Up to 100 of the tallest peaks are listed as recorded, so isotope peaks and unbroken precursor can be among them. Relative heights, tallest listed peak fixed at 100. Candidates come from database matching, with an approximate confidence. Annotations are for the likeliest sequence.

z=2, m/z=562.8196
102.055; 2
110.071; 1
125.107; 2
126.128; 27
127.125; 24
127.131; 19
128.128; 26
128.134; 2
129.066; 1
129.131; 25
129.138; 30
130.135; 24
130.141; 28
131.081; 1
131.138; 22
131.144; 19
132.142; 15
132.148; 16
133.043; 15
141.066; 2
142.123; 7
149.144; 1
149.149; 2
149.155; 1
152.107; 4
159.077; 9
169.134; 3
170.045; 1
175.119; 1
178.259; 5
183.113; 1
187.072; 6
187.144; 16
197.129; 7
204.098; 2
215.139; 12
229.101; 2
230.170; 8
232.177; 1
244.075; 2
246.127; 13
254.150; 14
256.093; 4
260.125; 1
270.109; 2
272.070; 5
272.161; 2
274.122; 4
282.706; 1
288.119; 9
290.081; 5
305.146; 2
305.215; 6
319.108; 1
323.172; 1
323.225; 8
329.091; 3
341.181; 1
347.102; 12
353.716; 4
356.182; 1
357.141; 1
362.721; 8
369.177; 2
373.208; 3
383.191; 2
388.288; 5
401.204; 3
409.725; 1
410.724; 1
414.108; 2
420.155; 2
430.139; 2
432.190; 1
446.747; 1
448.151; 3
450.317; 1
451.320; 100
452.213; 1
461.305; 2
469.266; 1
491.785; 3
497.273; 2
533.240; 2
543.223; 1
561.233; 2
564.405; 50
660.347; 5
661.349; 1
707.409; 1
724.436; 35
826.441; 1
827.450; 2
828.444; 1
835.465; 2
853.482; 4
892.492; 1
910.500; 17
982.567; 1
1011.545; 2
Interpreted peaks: 451.320 y1 | 724.436 y3 | 129.138 reporter ion | 130.141 reporter ion | 126.128 reporter ion | 128.128 reporter ion | 129.131 reporter ion | 130.135 reporter ion | 127.125 reporter ion | 131.138 reporter ion | 127.131 reporter ion | 131.144 reporter ion | 910.500 y5 | 187.144 a2 | 132.148 reporter ion | 133.043 Imm-C(cam) | 132.142 reporter ion | 254.150 b3-H2O | 246.127 internal-C[+57.0215]L-CO | 215.139 b2 | 347.102 internal-GEC[+57.0215] | 159.077 internal-TG | 288.119 internal-TGE | 197.129 b2-H2O | 187.072 internal-GE | 305.215 cleaved tag | 290.081 internal-EC[+57.0215] | 272.070 internal-EC[+57.0215]-H2O | 274.122 internal-C[+57.0215]L | 853.482 y4 | 373.208 a4 | 448.151 internal-TGEC[+57.0215] | 401.204 b4 | 329.091 internal-GEC[+57.0215]-H2O | 270.109 internal-TGE-H2O | 128.134 reporter ion | 102.055 Imm-E | 141.066 internal-TG-H2O | 383.191 b4-H2O | 497.273 y6-H2O++ | 272.161 b3 | 1011.545 y6 | 835.465 y4-H2O | 446.747 y5-H2O++ | 707.409 y3-NH3 | 892.492 y5-H2O | 131.081 internal-TG-CO | 543.223 b5-H2O
Likeliest peptide: LTGEC[+57.0215]LK[+304.2071]
Confidence: 98%
Next best: none
PTMs: carbamidomethylation on C5 and a TMTpro tag on K7 | Theoretical neutral mass: 1123.6232 Da | Error: +1.3 ppm | Bonds covered: 5 of 6 | Organism: Mus musculus

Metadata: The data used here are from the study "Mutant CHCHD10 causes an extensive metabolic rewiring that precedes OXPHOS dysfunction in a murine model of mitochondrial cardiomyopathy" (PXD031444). The origin of the sample is Mus musculus. Recorded for this sample: material: heart. Proteins were proteolysed with trypsin. These are HCD spectra acquired on Orbitrap Fusion Lumos.